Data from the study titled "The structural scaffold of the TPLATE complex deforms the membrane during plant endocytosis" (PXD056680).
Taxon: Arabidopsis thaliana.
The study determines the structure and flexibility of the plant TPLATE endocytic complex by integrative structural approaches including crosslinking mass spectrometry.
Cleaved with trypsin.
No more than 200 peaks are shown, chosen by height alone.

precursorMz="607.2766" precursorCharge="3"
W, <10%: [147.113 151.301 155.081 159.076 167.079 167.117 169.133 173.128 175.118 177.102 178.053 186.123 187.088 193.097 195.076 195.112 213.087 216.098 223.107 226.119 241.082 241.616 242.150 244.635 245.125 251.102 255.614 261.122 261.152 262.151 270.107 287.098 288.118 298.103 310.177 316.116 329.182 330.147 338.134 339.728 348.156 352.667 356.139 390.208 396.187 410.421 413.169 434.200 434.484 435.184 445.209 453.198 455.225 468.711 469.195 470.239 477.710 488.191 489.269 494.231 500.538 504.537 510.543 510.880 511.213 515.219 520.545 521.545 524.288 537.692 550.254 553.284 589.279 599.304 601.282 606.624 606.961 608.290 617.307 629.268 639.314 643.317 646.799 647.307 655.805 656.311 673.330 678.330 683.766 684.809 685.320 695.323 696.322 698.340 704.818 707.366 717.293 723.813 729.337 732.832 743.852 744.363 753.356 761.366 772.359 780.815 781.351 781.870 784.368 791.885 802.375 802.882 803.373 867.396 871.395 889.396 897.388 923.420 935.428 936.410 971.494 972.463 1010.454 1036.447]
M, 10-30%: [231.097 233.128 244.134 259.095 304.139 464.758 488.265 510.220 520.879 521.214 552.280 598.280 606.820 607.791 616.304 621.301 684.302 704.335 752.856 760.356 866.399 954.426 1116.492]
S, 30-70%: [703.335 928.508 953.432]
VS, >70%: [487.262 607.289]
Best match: (+57.02)-EEPPPPYSYSEPQSR (0.40); or EE(+57.02)PPPPYSYSEPQSR (0.20); or E(+57.02)EPPPPYSYSEPQSR (0.15)
The fragments leave the site open.
Peak assignments under the best match: y1+ at 175.118; y2+ at 262.151; y3+ at 390.208; y4+ at 487.262; y4++ at 244.134; y5+ at 616.304; y6+ at 703.335; y7+ at 866.399; y8+ at 953.432; y9+ at 1116.492; y11++ at 655.805; y13++ at 752.856; b2+ at 316.116; b3+ at 413.169; b4+ at 510.220; y2-NH3+ at 245.125; y4-NH3+ at 470.239; y6-H2O+ at 685.320; y8-H2O+ at 935.428; y8-NH3++ at 468.711; y11-H2O++ at 646.799; y12-H2O++ at 695.323; y13-H2O++ at 743.852; b2-H2O+ at 298.103; b8-H2O+ at 936.410; a1+ at 159.076; a2+ at 288.118; int. PP-CO at 167.117; int. PP at 195.112; int. QS at 216.098; int. YS-CO at 223.107; int. PQ at 226.119; int. PY-CO at 233.128; int. YS at 251.102; int. PY at 261.122; int. PYS-H2O at 330.147; int. SYS at 338.134; int. PYS at 348.156; int. PPYS at 445.209; int. PPPPY at 552.280; int. PPPPYS at 639.314; y4++ iso1 at 244.635; y4+ iso1 at 488.265; y4+ iso2 at 489.269; int. PPPPY iso1 at 553.284; y5+ iso1 at 617.307; y11++ iso1 at 656.311; y6+ iso1 at 704.335; y13++ iso1 at 753.356; y7+ iso1 at 867.396